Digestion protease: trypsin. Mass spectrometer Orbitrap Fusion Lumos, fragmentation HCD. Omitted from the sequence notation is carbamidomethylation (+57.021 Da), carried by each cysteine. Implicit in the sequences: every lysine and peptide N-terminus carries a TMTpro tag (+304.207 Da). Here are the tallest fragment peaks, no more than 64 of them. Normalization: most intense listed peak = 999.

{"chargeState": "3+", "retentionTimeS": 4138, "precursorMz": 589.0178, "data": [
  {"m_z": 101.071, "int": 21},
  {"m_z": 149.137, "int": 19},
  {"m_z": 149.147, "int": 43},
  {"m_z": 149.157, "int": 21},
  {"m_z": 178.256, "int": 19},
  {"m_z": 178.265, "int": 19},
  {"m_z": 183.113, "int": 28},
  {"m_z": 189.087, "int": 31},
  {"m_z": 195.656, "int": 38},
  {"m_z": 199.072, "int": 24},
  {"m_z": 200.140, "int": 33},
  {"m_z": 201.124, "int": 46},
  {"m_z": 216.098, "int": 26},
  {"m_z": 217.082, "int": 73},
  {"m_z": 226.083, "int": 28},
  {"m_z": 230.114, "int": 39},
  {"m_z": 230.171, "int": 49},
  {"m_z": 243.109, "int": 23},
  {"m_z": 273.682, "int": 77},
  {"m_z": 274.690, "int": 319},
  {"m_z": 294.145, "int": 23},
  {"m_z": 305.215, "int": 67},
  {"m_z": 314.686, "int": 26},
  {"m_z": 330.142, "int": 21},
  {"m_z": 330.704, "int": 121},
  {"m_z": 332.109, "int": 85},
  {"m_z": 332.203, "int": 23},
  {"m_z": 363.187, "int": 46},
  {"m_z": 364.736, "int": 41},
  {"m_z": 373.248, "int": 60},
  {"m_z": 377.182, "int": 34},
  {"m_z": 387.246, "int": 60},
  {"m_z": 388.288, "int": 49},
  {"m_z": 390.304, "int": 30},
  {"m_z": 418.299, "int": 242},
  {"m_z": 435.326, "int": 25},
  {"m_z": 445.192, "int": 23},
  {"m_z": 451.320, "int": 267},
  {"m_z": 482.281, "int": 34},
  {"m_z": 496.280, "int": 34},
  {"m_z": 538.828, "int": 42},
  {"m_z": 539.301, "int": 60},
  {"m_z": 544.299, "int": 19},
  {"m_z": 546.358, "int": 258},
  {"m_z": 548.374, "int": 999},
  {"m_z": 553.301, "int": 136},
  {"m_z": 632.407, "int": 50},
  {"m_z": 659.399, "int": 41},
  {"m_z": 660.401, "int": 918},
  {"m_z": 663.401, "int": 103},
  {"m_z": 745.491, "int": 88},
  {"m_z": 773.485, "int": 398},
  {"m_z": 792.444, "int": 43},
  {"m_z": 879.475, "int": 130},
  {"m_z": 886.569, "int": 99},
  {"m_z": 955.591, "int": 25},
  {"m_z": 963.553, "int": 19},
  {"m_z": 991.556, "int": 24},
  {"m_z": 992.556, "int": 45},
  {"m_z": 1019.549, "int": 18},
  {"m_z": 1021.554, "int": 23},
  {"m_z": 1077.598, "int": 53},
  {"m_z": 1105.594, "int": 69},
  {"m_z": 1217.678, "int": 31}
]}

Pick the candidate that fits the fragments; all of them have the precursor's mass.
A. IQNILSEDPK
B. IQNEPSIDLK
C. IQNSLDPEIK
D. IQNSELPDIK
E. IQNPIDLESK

Option A. b and y ions that find a matching peak: 14 for A, 4 for B, 4 for C, 4 for D and 4 for E.

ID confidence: secure, 99%
Matched peaks:
immonium Q 101.071
int LS-H2O 183.113
int SE-CO 189.087
int SE-H2O 199.072
int LS 201.124
int SE 217.082
int QN 243.109
y2++ 274.690
intact tag 305.215
int SED 332.109
y3++ 332.203
a1 390.304
b1 418.299
int LSED 445.192
y1 451.320
b2 546.358
y2 548.374
a3 632.407
b3 660.401
y3 663.401
a4 745.491
b4 773.485
y4 792.444
y5 879.475
b5 886.569
b6-H2O 955.591
y6 992.556
b8 1217.678